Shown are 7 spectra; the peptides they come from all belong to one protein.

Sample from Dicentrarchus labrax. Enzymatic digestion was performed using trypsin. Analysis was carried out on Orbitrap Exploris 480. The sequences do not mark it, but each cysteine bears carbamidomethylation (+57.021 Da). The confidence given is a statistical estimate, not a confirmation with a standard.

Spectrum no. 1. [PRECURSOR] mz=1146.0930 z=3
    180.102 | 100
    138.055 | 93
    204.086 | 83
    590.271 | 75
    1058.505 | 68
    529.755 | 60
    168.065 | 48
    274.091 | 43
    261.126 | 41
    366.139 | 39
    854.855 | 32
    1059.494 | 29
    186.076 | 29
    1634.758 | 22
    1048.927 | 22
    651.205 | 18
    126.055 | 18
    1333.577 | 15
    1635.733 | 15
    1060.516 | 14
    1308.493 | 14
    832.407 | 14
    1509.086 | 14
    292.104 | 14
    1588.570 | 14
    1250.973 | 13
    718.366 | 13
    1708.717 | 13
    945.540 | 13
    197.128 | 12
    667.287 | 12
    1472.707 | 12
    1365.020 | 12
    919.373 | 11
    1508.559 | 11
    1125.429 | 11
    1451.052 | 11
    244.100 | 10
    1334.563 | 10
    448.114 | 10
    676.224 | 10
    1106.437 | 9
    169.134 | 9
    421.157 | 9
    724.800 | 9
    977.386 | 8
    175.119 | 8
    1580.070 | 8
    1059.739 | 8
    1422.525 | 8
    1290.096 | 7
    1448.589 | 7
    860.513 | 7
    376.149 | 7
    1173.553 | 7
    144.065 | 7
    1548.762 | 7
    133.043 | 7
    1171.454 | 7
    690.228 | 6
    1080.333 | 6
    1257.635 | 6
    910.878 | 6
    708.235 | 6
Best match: LM[Oxidation]CN[Deamidated]GDLDCEDGSDEPYDCDPENKPCGTR (0.98)
Fragment matches:
* 590.271 = y(5)
* 1058.505 = y(9)
* 529.755 = y(9)²⁺
* 261.126 = b(2)
* 854.855 = y(14)²⁺
* 1048.927 = y(18)²⁺
* 651.205 = internal PYDCD
* 1333.577 = y(11)
* 1308.493 = y(22)²⁺
* 832.407 = y(7)
* 1588.570 = y(27)²⁺
* 1250.973 = y(21)²⁺
* 718.366 = y(6)
* 1708.717 = y(14)
* 197.128 = b(2)-CH4SO
* 667.287 = y(11)²⁺
* 1365.020 = y(23)²⁺
* 919.373 = y(15)²⁺
* 1508.559 = y(26)²⁺
* 1451.052 = y(25)²⁺
* 448.114 = internal CN[Deamidated]GD
* 1106.437 = y(19)²⁺
* 421.157 = b(3)
* 724.800 = y(12)²⁺
* 175.119 = y(1)
* 1580.070 = y(27)-NH3²⁺
* 1422.525 = y(24)²⁺
* 1448.589 = y(12)
* 376.149 = internal PYD
* 1173.553 = y(10)
* 133.043 = imm. C(cam)
* 690.228 = b(6)-H2O
* 910.878 = y(15)-NH3²⁺
* 708.235 = b(6)

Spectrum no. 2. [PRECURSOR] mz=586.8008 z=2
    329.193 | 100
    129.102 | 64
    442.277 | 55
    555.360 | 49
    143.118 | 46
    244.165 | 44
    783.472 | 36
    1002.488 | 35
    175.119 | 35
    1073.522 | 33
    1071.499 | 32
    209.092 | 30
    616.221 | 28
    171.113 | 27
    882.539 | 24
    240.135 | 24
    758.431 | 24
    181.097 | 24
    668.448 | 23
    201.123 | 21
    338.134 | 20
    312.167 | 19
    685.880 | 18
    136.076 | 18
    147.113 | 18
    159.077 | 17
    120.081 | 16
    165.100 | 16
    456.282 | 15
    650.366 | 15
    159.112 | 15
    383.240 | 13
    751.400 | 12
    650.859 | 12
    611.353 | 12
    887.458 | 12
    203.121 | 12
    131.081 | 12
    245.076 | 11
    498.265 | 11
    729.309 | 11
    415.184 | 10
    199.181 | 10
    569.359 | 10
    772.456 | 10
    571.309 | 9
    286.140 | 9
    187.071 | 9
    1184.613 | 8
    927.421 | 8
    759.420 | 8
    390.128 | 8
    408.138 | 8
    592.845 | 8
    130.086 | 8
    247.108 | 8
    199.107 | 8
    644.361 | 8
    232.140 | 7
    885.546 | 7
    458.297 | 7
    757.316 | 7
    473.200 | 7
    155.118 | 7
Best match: VADEFLDHVK (0.99)
Fragment matches:
* 129.102 = y(1)-H2O
* 143.118 = a(2)
* 1002.488 = y(8)
* 1073.522 = y(9)
* 171.113 = b(2)
* 147.113 = y(1)
* 120.081 = imm. F
* 383.240 = y(3)
* 611.353 = y(5)
* 887.458 = y(7)
* 498.265 = y(4)
* 415.184 = b(4)
* 286.140 = b(3)
* 927.421 = b(8)
* 130.086 = y(1)-NH3

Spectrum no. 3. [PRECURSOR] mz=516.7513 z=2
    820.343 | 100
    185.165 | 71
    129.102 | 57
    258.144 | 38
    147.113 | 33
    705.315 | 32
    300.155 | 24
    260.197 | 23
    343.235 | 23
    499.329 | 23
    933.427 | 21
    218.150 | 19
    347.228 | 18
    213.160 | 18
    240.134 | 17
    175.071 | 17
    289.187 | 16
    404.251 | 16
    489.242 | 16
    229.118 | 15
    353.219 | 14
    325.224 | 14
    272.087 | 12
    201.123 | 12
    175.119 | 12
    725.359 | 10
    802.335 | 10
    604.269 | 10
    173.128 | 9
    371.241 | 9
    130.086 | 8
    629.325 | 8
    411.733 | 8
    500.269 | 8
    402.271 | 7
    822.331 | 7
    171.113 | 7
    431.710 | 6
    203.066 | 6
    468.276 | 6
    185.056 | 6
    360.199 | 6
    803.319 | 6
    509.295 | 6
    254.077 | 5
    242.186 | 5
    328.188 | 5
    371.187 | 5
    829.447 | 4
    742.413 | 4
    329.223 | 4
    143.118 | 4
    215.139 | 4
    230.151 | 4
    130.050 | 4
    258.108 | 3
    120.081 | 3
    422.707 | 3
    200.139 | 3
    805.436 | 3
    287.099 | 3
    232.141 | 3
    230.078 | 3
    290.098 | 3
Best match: VLDTN[Deamidated]EQGR (0.99)
Fragment matches:
* 820.343 = y(7)
* 185.165 = a(2)
* 705.315 = y(6)
* 933.427 = y(8)
* 213.160 = b(2)
* 489.242 = y(4)
* 175.119 = y(1)
* 802.335 = y(7)-H2O
* 604.269 = y(5)
* 360.199 = y(3)
* 803.319 = y(7)-NH3
* 328.188 = b(3)
* 232.141 = y(2)

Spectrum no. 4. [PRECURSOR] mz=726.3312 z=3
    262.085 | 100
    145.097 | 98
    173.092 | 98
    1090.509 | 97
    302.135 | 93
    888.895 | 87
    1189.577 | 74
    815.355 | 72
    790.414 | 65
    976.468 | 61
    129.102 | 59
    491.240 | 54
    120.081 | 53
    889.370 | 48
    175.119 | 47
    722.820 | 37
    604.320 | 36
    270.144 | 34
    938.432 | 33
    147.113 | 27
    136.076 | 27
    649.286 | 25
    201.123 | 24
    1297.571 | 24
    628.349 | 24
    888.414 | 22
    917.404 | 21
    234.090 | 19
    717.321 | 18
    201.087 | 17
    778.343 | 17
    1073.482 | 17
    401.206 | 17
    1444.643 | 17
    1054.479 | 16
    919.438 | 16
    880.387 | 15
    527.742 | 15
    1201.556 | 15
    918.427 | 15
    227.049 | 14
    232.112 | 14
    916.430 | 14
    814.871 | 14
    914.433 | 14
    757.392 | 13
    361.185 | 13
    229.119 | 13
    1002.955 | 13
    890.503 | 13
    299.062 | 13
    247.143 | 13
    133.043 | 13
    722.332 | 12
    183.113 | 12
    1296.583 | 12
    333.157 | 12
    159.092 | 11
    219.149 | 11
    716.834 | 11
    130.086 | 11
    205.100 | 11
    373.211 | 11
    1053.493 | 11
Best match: TAEVFGQFGGEHCQ[Deamidated]GPIGER (0.98)
Fragment matches:
* 145.097 = a(2)
* 173.092 = b(2)
* 302.135 = b(3)
* 888.895 = y(16)²⁺
* 815.355 = y(15)²⁺
* 976.468 = b(10)-H2O
* 120.081 = imm. F
* 175.119 = y(1)
* 722.820 = y(13)²⁺
* 938.432 = y(17)²⁺
* 649.286 = y(12)²⁺
* 201.123 = internal EV-CO
* 1297.571 = y(12)
* 628.349 = y(6)
* 917.404 = y(8)
* 201.087 = internal AE
* 778.343 = y(14)-NH3²⁺
* 401.206 = b(4)
* 1444.643 = y(13)
* 1054.479 = y(9)
* 919.438 = b(9)-H2O
* 880.387 = y(16)-NH3²⁺
* 527.742 = y(9)²⁺
* 757.392 = y(7)
* 361.185 = y(3)
* 229.119 = internal EV
* 1002.955 = y(18)²⁺
* 247.143 = internal VF
* 133.043 = imm. C(cam)
* 333.157 = internal FGQ
* 219.149 = internal VF-CO
* 205.100 = internal FG
* 373.211 = a(4)

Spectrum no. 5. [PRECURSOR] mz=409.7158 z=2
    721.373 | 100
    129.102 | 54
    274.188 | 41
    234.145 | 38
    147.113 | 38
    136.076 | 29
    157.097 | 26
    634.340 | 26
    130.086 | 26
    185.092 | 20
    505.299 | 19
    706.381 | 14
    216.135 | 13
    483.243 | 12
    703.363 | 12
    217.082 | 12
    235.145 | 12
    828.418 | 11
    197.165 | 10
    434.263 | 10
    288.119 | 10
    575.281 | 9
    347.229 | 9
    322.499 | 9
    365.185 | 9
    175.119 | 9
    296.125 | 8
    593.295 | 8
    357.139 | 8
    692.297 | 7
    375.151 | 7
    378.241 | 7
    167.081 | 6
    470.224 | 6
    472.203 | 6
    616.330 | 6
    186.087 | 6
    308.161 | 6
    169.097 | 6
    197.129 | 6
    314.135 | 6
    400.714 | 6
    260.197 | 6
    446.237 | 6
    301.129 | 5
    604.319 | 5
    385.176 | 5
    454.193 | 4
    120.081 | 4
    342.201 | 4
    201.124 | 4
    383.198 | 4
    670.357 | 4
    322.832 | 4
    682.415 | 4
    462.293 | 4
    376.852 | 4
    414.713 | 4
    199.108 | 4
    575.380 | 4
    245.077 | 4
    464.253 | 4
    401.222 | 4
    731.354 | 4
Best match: PSEASLSK (0.99)
Fragment matches:
* 721.373 = y(7)
* 129.102 = y(1)-H2O
* 234.145 = y(2)
* 147.113 = y(1)
* 157.097 = a(2)
* 634.340 = y(6)
* 130.086 = y(1)-NH3
* 185.092 = b(2)
* 505.299 = y(5)
* 216.135 = y(2)-H2O
* 703.363 = y(7)-H2O
* 217.082 = internal SE
* 434.263 = y(4)
* 288.119 = internal SEA
* 347.229 = y(3)
* 296.125 = b(3)-H2O
* 375.151 = internal SEAS
* 167.081 = b(2)-H2O
* 472.203 = b(5)
* 616.330 = y(6)-H2O
* 314.135 = b(3)
* 400.714 = p-H2O²⁺
* 385.176 = b(4)
* 454.193 = b(5)-H2O
* 201.124 = internal SL

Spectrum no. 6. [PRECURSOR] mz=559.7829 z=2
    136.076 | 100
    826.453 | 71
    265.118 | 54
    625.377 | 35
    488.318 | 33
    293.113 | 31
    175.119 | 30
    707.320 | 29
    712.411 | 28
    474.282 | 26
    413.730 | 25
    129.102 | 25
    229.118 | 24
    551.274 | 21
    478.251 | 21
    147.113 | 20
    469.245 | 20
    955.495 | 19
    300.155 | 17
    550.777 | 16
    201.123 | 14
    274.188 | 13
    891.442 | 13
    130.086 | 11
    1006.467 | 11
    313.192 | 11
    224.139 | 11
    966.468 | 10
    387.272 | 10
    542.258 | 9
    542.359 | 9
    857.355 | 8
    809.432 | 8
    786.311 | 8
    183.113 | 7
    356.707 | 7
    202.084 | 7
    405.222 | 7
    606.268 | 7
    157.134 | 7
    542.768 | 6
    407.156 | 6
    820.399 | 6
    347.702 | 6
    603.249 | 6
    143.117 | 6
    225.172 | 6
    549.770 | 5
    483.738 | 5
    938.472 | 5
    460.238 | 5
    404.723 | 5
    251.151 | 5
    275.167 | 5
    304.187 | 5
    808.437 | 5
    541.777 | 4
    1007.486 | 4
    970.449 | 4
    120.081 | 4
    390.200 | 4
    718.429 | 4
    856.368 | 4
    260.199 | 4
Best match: YENSHTLVR (0.99)
Fragment matches:
* 136.076 = imm. Y
* 826.453 = y(7)
* 265.118 = a(2)
* 625.377 = y(5)
* 488.318 = y(4)
* 293.113 = b(2)
* 175.119 = y(1)
* 712.411 = y(6)
* 413.730 = y(7)²⁺
* 551.274 = p-NH3²⁺
* 478.251 = y(8)²⁺
* 469.245 = y(8)-H2O²⁺
* 955.495 = y(8)
* 550.777 = p-H2O²⁺
* 274.188 = y(2)
* 313.192 = y(5)²⁺
* 387.272 = y(3)
* 809.432 = y(7)-NH3
* 356.707 = y(6)²⁺
* 407.156 = b(3)
* 347.702 = y(6)-H2O²⁺
* 938.472 = y(8)-NH3
* 404.723 = y(7)-H2O²⁺
* 304.187 = y(5)-H2O²⁺
* 808.437 = y(7)-H2O

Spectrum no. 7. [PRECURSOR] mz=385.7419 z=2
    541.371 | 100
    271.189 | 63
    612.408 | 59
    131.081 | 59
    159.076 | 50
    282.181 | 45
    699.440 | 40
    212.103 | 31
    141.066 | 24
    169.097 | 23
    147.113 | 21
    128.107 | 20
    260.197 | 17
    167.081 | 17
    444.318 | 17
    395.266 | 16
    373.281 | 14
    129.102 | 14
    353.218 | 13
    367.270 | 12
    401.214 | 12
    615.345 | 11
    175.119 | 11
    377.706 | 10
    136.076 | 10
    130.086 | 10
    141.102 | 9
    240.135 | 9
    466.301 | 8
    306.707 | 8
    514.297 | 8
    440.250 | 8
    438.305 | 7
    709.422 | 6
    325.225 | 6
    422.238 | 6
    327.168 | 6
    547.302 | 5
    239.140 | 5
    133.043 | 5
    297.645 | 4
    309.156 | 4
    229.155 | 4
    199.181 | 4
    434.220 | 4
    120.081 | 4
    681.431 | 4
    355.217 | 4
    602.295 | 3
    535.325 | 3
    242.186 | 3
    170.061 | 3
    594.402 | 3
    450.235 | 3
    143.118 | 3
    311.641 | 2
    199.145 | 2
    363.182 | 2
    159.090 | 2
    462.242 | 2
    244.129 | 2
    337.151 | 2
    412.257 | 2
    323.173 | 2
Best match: ASAPALIK (0.99)
Fragment matches:
* 541.371 = y(5)
* 271.189 = y(5)²⁺
* 612.408 = y(6)
* 131.081 = a(2)
* 159.076 = b(2)
* 282.181 = internal PAL
* 699.440 = y(7)
* 212.103 = b(3)-H2O
* 141.066 = b(2)-H2O
* 169.097 = internal AP
* 147.113 = y(1)
* 260.197 = y(2)
* 444.318 = y(4)
* 395.266 = internal PALI
* 373.281 = y(3)
* 129.102 = y(1)-H2O
* 353.218 = internal APAL
* 130.086 = y(1)-NH3
* 141.102 = internal AP-CO
* 240.135 = internal APA
* 306.707 = y(6)²⁺
* 327.168 = b(4)
* 309.156 = b(4)-H2O
* 681.431 = y(7)-H2O
* 242.186 = y(2)-H2O

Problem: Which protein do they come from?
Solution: Complement component C9 (A0A8C4F532).

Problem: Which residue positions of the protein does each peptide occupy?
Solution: TAEVFGQFGGEHCQGPIGER (121-140), LMCNGDLDCEDGSDEPYDCDPENKPCGTR (174-202), VLDTNEQGR (203-211), YENSHTLVR (274-282), PSEASLSK (302-309), VADEFLDHVK (367-376), ASAPALIK (515-522).

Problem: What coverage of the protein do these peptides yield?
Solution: Together they cover 93 out of 654 residues (14%).